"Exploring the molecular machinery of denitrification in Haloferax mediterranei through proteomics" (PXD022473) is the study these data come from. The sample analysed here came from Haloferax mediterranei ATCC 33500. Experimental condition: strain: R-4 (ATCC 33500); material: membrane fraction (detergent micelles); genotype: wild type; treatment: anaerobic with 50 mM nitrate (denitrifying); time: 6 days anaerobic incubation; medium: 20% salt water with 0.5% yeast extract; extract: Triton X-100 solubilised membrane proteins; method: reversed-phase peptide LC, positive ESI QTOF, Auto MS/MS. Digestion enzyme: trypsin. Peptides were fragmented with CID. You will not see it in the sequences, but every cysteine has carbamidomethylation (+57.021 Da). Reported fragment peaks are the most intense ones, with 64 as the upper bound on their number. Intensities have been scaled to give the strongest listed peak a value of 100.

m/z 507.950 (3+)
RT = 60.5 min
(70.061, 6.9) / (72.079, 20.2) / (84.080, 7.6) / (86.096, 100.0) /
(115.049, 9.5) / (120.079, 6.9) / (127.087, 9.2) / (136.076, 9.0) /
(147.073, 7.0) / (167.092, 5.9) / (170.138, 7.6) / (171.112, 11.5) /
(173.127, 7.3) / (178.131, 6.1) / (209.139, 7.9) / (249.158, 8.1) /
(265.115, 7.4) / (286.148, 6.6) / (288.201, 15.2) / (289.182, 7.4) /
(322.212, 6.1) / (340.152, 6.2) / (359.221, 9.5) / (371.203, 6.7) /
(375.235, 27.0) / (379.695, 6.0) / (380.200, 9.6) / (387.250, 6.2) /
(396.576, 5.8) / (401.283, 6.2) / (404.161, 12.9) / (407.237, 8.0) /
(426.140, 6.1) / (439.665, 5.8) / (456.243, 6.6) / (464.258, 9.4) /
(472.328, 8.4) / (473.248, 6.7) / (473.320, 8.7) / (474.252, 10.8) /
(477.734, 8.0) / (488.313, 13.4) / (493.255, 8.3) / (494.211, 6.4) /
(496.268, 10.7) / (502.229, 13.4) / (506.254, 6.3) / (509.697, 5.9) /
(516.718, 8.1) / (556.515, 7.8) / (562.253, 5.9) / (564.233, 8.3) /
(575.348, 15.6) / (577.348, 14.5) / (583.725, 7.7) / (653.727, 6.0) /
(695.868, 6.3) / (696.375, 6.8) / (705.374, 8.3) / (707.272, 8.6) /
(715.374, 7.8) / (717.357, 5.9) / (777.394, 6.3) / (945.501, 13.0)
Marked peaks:
- 288.201: y_2 +LR
- 375.235: y_3 +S
- 488.313: y_4 +I
- 575.348: y_5 +S
- 945.501: y_9
- 473.248: y_9 2+
- 171.112: b_2 +IG
- 577.348: b_6
- 289.182: b_6 2+
- 474.252: b_10 2+
- 380.200: y_7-H2O 2+
- 695.868: y_14-H2O 2+
- 696.375: y_14-NH3 2+
- 407.237: IGHV internal
- 72.079: imm(V)
- 86.096: imm(L/I)
Possible peptides:
1) IGIGHVPASDSISLR: 75%
2) something else: 25%